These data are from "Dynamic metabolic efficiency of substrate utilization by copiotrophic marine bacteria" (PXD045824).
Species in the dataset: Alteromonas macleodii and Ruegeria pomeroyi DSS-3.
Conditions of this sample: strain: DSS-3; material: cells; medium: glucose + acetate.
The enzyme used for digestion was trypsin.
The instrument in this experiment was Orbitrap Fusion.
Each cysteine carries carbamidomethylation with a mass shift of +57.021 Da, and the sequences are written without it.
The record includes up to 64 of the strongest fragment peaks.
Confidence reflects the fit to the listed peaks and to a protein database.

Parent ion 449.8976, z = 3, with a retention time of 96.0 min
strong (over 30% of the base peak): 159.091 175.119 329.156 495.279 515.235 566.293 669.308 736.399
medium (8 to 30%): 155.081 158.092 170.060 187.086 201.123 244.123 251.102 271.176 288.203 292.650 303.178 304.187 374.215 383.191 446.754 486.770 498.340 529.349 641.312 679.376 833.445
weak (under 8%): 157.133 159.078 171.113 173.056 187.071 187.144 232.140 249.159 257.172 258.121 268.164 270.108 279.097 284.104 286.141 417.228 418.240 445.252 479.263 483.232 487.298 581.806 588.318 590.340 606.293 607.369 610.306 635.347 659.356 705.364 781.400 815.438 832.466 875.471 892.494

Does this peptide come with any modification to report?
Nope.

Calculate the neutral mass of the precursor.
Evaluating 3 × (m/z − 1.00728) gives 1346.671 Da.

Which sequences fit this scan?
1. RGDWPGLDYLR [very high]

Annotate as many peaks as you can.
155.081 internal-PG; 158.092 y1-NH3; 159.091 W immonium; 171.113 internal-GL; 173.056 internal-GD; 175.119 y1; 251.102 internal-DY-CO; 258.121 b4^2; 268.164 internal-PGL; 271.176 y2-NH3; 279.097 internal-DY; 286.141 internal-GLD; 288.203 y2; 329.156 b3; 383.191 internal-PGLD; 417.228 y7^2; 515.235 b4; 566.293 y4; 641.312 a6; 669.308 b6; 679.376 y5; 736.399 y6; 815.438 y7-H2O; 833.445 y7